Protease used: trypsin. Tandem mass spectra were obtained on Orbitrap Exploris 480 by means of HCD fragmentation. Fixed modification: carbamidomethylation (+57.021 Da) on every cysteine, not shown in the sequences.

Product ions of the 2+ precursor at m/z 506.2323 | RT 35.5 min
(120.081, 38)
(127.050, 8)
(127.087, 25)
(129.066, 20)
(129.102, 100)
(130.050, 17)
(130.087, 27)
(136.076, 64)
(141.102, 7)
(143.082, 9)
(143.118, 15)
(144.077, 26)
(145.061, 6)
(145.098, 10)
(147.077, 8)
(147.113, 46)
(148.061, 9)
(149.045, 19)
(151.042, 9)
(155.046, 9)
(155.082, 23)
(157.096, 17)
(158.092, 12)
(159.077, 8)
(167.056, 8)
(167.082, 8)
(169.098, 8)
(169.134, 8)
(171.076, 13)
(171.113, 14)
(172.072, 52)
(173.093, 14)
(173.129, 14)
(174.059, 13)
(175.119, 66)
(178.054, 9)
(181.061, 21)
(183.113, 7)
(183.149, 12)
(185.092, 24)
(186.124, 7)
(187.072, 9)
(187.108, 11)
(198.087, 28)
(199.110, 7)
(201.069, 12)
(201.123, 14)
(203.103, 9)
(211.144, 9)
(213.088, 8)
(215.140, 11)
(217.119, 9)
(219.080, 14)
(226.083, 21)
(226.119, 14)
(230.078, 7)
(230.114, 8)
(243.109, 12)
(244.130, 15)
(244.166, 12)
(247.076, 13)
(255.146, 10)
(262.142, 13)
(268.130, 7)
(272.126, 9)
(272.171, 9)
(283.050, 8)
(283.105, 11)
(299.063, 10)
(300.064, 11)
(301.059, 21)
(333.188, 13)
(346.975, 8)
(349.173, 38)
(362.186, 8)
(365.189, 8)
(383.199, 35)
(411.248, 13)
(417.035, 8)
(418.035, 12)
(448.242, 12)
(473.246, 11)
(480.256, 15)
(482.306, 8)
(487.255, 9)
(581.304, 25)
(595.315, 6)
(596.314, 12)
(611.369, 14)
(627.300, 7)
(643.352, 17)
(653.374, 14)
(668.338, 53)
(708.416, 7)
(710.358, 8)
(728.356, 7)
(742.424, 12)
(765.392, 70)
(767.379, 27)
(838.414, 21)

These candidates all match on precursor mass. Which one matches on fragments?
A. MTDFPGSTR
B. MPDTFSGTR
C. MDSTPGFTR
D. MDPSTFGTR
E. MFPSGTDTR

D; MDPSTFGTR. Matching the b and y ions to the spectrum gives 1 for A, 3 for B, 5 for C, 8 for D and 1 for E.

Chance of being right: 99%
Peak identities:
120.081 imm. F
158.092 y1-NH3
175.119 y1
219.080 a2
247.076 b2
333.188 y3
383.199 y7 2+
480.256 y4
581.304 y5
668.338 y6
765.392 y7